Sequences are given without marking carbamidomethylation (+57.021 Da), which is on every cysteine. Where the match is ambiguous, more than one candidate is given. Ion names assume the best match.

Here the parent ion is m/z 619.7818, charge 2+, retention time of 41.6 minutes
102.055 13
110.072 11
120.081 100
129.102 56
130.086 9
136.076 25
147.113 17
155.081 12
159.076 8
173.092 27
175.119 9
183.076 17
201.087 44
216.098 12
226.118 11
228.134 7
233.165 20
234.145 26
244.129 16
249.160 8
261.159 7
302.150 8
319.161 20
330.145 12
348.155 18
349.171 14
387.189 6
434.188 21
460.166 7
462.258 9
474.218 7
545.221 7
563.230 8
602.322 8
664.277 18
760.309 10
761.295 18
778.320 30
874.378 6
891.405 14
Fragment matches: y3 +KGD 319.161, y4 +D 434.188, y5 +E 563.230, y6 +T 664.277, y7 +N 778.320, y8 +L 891.405, b2 +EA 201.087, b3 +F 348.155, y5-H2O 545.221, y7-H2O 760.309, y7-NH3 761.295, y8-NH3 874.378, b2-H2O 183.076, b3-H2O 330.145, a1 102.055, a2 173.092, int NT 216.098, int LN 228.134, int FL-CO 233.165, int DK 244.129, int FL 261.159, int NTED 460.166, int TEDK 474.218, immonium F 120.081
Best candidate: EAFLNTEDKGD
Conf.: very strong, 99%
Alternative assignments: none in contention
Modifications: none
Molecular formula: C52H79N13O22
Monoisotopic mass: 1237.5463 Da
Precursor mass error: +2.2 ppm
Cleavages seen: 7 of 10
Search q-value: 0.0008
Source protein: Spectrin alpha chain, non-erythrocytic 1 (SPTAN1, Q13813)
Residues: 1465-1475
Protein's organism: Homo sapiens

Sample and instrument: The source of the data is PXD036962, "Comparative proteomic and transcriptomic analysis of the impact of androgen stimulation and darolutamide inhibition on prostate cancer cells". Organism: Homo sapiens. Sample conditions: strain: VCaP; material: prostate cancer cell line. Digested with trypsin. Note that the data were acquired on Q Exactive Plus with HCD fragmentation.